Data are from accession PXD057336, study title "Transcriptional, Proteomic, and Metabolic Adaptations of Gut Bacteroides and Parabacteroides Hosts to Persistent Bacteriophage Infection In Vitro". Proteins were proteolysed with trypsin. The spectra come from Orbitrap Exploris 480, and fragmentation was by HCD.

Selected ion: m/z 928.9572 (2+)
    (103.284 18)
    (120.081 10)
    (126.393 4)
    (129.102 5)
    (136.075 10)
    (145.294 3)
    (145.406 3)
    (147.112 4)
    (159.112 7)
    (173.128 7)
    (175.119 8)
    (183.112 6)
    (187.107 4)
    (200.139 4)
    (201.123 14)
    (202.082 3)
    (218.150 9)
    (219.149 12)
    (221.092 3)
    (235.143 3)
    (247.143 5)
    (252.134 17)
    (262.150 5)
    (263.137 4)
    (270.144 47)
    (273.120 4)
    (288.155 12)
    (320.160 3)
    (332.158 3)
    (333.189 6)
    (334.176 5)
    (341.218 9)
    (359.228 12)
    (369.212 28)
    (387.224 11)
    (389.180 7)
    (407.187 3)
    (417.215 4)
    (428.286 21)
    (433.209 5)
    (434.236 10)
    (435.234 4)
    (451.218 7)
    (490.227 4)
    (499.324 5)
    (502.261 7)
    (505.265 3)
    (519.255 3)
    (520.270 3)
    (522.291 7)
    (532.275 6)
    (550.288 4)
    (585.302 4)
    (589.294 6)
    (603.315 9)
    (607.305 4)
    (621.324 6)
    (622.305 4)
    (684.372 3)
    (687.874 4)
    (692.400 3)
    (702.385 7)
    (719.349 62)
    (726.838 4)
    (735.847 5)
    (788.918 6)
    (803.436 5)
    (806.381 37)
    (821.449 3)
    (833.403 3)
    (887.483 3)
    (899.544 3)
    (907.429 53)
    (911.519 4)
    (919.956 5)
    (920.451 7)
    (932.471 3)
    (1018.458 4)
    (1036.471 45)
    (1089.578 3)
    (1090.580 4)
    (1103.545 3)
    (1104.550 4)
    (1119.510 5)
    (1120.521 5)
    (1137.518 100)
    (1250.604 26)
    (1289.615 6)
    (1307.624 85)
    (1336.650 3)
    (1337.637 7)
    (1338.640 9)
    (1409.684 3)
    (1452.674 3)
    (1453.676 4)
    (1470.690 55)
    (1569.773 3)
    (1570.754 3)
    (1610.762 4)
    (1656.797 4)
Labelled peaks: 175.119 is y1 | 262.150 is y2 | 333.189 is y3 | 434.236 is y4 | 719.349 is y7 | 806.381 is y8 | 907.429 is y9 | 1036.471 is y10 | 1137.518 is y11 | 1250.604 is y12 | 1307.624 is y13 | 1470.690 is y14 | 735.847 is y14^2 | 1656.797 is y16 | 201.123 is b2 | 288.155 is b3 | 387.224 is b4 | 550.288 is b5 | 607.305 is b6 | 1018.458 is y10-H2O | 1119.510 is y11-H2O | 1289.615 is y13-H2O | 1452.674 is y14-H2O | 726.838 is y14-H2O^2 | 183.112 is b2-H2O | 270.144 is b3-H2O | 369.212 is b4-H2O | 532.275 is b5-H2O | 589.294 is b6-H2O | 702.385 is b7-H2O | 803.436 is b8-H2O | 932.471 is b9-H2O | 173.128 is a2 | 359.228 is a4 | 522.291 is a5 | 919.956 is prec-H2O^2 | 920.451 is prec-NH3^2 | 159.112 is int(SV-CO) | 187.107 is int(SV) | 221.092 is int(YG) | 235.143 is int(VY-CO) | 263.137 is int(VY) | 320.160 is int(VYG) | 334.176 is int(YGL) | 451.218 is int(TSVY) | 136.075 is immonium Y | 1120.521 is y11-H2O iso1 | 1453.676 is y14-H2O iso1
Peptide: VTSVYGLTETSPGMTASR
Estimated probability: 0.99
Other contenders: none in contention
Elemental formula: C78H129N21O29S
Monoisotopic mass: 1855.8986 Da
Intensity explained: 73%
Backbone bonds with an ion: 14 of 17
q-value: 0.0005
Precursor neutral mass: 1855.900 Da
Stretches of unproven order: V1-T2, P12-M14